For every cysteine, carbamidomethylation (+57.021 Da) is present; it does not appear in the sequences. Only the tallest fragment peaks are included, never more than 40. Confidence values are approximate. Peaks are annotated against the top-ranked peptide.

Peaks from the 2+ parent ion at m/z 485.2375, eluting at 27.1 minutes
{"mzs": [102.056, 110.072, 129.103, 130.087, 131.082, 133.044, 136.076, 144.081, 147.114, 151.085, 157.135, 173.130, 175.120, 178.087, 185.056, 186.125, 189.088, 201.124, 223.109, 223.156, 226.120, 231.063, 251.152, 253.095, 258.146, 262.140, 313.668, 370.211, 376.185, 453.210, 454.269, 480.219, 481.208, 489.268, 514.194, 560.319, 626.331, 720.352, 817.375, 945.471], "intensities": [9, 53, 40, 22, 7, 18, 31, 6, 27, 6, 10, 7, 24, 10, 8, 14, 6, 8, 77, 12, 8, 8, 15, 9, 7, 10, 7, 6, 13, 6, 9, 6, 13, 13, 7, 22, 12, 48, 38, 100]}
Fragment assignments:
ion	m/z
immonium H	110.072
y1-H2O	129.103
y1	147.114
y1-NH3	130.087
y4	489.268
y3	376.185
b4	481.208
y5	626.331
y2	262.140
b2	231.063
y5 2+	313.668
internal HIND	480.219
y6 2+	370.211
a4	453.210
Candidate: DDLHINDK
Reliability: confident
Formula: C40H64N12O16
Bonds covered: 6 of 7
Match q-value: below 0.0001
Neutral mass: 968.460 Da

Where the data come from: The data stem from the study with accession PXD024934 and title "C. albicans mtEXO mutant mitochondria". Species sampled: Candida albicans. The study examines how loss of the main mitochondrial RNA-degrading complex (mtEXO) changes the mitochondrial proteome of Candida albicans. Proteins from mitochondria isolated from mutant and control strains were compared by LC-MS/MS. Experimental condition: material: isolated mitochondria; extract: FASP trypsin digest. Proteins were digested with trypsin. Fragmentation: HCD; instrument: LTQ Orbitrap Elite.